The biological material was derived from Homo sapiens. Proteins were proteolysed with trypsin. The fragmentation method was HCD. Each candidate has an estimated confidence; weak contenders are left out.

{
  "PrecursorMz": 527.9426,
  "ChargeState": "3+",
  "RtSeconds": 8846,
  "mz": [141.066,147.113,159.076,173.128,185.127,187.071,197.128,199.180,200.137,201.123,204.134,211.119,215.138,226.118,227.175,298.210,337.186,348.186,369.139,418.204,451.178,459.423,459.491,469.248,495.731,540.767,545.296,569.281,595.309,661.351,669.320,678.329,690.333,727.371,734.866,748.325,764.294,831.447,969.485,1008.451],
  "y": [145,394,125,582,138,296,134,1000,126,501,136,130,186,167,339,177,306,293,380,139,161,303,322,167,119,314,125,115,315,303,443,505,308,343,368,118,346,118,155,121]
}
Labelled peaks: 147.113 is y1+ +K, 348.186 is y3+ +SN, 727.371 is y6+ +HEI, 969.485 is y8+ +LQ(deam), 678.329 is y11++ +EEQ, 734.866 is y12++ +L, 227.175 is b2+ +LL, 540.767 is y9-NH3++, 669.320 is y11-H2O++, 595.309 is b5-H2O+, 199.180 is a2+, 173.128 is internal IS-CO, 201.123 is internal IS
Best hit: LLEEQLQ(deam)HEISNK
Probability: 80%
Not ruled out: LLEEQ(deam)LQHEISNK, probability 15%
The peaks do not settle the modification site.
Protein's organism: Homo sapiens | Measured neutral mass: 1580.806 Da